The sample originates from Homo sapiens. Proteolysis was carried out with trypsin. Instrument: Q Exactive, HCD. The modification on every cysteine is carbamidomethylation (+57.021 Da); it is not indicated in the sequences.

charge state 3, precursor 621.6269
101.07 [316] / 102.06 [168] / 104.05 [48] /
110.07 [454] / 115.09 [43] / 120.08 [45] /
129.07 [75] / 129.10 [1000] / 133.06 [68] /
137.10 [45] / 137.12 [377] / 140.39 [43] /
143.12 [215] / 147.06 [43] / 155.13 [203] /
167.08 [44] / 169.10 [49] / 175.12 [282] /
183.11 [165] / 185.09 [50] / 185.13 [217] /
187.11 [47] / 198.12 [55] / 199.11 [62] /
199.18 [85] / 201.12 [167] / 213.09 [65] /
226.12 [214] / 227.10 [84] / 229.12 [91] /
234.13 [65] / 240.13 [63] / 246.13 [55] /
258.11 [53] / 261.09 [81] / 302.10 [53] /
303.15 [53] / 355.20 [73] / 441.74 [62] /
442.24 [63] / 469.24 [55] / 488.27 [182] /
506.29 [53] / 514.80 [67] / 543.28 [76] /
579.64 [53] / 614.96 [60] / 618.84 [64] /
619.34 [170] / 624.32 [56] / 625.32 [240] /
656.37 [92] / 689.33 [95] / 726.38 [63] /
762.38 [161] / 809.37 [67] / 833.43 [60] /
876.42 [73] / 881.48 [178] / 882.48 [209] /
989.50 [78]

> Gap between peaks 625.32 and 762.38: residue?
The two peaks differ by 137.06; this matches histidine (H), residue mass 137.06.

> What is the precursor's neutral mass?
That works out to 1861.859 Da: (m/z − 1.00728) × 3.

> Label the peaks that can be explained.
101.07 -> imm. Q | 102.06 -> imm. E | 104.05 -> imm. M | 110.07 -> imm. H | 185.13 -> y1 | 201.12 -> a2 | 229.12 -> b2 | 488.27 -> y4 | 625.32 -> y5 | 689.33 -> y11++ | 762.38 -> y6 | 809.37 -> y13-NH3++ | 876.42 -> y7 | 989.50 -> y8

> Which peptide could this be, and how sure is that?
LDQEMEQLNHHTTTR[Label:13C(6)15N(4)] [99%]

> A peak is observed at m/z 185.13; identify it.
That peak, m/z 185.13, is y1: the last residue (R), charge 1+.

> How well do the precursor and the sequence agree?
Calculated m/z 621.6278 implies an error of -1.5 ppm.